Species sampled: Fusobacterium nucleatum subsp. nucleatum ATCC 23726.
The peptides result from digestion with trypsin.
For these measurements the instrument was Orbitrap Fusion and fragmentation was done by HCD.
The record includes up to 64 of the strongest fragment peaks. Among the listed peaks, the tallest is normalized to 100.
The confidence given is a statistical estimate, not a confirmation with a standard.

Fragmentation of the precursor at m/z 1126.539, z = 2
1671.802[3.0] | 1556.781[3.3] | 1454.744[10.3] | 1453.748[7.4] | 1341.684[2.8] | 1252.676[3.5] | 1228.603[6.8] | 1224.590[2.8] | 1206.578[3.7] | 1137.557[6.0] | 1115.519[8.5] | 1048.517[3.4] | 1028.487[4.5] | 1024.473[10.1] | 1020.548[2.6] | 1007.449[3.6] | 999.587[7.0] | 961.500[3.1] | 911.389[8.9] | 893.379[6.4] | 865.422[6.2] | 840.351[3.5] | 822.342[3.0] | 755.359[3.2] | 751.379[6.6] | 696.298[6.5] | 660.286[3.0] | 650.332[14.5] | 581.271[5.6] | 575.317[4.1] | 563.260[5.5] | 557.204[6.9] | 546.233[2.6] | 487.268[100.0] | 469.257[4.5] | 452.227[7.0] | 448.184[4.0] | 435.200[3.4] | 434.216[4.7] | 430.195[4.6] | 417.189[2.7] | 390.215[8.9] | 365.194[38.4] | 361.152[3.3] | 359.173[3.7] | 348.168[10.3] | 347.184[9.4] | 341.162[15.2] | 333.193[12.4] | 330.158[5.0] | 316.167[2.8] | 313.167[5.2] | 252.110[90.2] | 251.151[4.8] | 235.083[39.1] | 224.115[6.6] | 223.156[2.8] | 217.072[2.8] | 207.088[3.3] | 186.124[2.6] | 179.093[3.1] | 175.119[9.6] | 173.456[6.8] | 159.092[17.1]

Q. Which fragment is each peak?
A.
* 333.193 = y2 +WK
* 390.215 = y3 +G
* 487.268 = y4 +P
* 650.332 = y5 +Y
* 751.379 = y6 +T
* 865.422 = y7 +N
* 1028.487 = y8 +Y
* 1115.519 = y9 +S
* 1228.603 = y10 +L
* 1341.684 = y11 +I
* 1556.781 = y14 +GSA
* 1671.802 = y15 +N[Deamidated]
* 252.110 = b2 +NH
* 365.194 = b3 +L
* 452.227 = b4 +S
* 581.271 = b5 +E
* 696.298 = b6 +N[Deamidated]
* 840.351 = b8 +GS
* 911.389 = b9 +A
* 1024.473 = b10 +I
* 1137.557 = b11 +L
* 1224.590 = b12 +S
* 316.167 = y2-NH3
* 469.257 = y4-H2O
* 235.083 = b2-NH3
* 347.184 = b3-H2O
* 348.168 = b3-NH3
* 434.216 = b4-H2O
* 435.200 = b4-NH3
* 563.260 = b5-H2O
* 822.342 = b8-H2O
* 893.379 = b9-H2O
* 1007.449 = b10-NH3
* 1206.578 = b12-H2O
* 224.115 = a2
* 223.156 = int. HL-CO
* 251.151 = int. HL
* 341.162 = int. PGW
* 159.092 = imm. W

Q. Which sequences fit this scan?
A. NHLSEN[Deamidated]GSAILSYNTYPGWK
Probability correct: 99%
Could also be: -

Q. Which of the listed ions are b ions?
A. b2, b3, b4, b5, b6, b8, b9, b10, b11 and b12.